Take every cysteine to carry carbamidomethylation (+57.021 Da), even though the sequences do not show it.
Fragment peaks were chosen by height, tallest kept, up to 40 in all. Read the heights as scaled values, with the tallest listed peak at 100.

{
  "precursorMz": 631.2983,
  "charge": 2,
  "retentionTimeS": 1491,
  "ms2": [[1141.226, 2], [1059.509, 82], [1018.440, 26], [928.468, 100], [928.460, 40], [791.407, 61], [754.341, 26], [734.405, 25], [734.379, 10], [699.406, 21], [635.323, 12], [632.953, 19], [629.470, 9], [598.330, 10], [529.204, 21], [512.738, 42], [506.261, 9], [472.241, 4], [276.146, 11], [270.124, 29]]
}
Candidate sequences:
* AMMHGVETMVR	firm, 99%
Chemical formula: C51H88N16O15S3
Explained intensity: 47%
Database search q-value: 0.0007
Neutral mass: 1260.582 Da
Residues the ladder does not order: A1-M2, E7-R11
Matched peaks: [(635.323, "y5"), (734.379, "y6"), (791.407, "y7"), (928.468, "y8"), (1059.509, "y9")]

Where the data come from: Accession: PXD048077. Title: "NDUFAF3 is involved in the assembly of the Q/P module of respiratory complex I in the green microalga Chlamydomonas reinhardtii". Sample source (organism): Chlamydomonas reinhardtii. Digestion: trypsin. Run on Q Exactive.